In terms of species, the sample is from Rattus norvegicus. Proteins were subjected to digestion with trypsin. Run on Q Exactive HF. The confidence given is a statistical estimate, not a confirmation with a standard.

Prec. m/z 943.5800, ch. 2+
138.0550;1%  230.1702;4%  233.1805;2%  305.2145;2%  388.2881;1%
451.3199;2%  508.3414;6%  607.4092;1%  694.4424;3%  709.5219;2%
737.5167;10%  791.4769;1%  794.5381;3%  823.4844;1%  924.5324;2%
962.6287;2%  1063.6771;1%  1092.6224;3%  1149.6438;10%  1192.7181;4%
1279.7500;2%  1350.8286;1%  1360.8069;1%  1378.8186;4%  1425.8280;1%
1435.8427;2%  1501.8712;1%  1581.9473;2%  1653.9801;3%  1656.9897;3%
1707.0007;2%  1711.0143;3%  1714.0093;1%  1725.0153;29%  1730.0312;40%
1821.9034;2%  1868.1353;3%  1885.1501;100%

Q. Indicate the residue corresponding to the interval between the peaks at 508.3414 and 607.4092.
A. Gap of 99.0678 observed, consistent with residue mass 99.0684 for valine (V).

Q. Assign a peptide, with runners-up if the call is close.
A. [TMTpro]-K[TMTpro]GPATESVGK[TMTpro] 99%

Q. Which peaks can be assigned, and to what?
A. y1 at 451.3199, y2 at 508.3414, y3 at 607.4092, y4 at 694.4424, y5 at 823.4844, y6 at 924.5324, y8 at 1092.6224, y9 at 1149.6438, b1 at 737.5167, b2 at 794.5381, b4 at 962.6287, b5 at 1063.6771, b6 at 1192.7181, b7 at 1279.7500, b8 at 1378.8186, b9 at 1435.8427, b8-H2O at 1360.8069, a1 at 709.5219, a8 at 1350.8286, cleaved tag at 305.2145

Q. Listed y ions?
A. y1, y2, y3, y4, y5, y6, y8 and y9.